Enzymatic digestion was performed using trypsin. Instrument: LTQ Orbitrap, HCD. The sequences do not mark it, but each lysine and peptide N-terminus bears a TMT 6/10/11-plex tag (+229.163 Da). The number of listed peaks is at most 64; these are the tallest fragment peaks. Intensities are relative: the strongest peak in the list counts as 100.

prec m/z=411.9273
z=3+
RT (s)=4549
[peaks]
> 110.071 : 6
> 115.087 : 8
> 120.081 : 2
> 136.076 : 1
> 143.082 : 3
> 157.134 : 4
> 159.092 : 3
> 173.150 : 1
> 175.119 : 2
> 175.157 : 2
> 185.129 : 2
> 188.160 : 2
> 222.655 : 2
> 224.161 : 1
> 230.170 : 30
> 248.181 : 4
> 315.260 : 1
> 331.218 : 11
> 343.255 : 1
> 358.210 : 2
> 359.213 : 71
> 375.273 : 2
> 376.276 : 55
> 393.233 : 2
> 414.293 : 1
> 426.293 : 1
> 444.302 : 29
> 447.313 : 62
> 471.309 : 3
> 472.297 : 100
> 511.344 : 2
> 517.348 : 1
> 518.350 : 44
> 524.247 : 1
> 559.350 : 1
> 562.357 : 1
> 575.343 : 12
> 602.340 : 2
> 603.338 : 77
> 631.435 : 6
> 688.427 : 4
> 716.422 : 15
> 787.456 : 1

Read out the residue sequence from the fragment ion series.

The precursor has m/z 411.9273 and charge 3+, which gives a neutral mass of 1232.760 Da.

y series from the C-terminal end, starting value H2O + H+ (19.018):
y1 376.276: +357.258 = K(+229.16)
y2 447.313: +71.037 = A
y3 518.350: +71.037 = A
y4 631.435: +113.085 = L/I
Taking the last y ion from MH+ leaves 602.33 = a gap of unknown composition

b series read N-terminus first; origin at a proton (1.007):
b1 359.213: +358.206 = E with the terminal +229.16
b2 472.297: +113.084 = L/I
b3 603.338: +131.041 = M
b4 716.422: +113.084 = L/I
b5 787.456: +71.034 = A
Mass difference, last b ion to MH+ minus H2O: 428.30 = a gap that fits A + K(+229.16) (order open)

The peptide assignment is EIMLAAK, for which the calculated mass is 1232.757 Da. Note that the steps do not separate L from I.

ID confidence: firm, 99%
Annotation:
y(1): 376.276
y(2): 447.313
y(2)(2+): 224.161
y(3): 518.350
y(4): 631.435
b(1): 359.213
b(2): 472.297
b(3): 603.338
b(4): 716.422
b(5): 787.456
a(1): 331.218
a(2): 444.302
a(3): 575.343
a(4): 688.427
internal AA-CO: 115.087
internal AA: 143.082
internal LA-CO: 157.134
internal LA: 185.129
cleaved tag: 230.170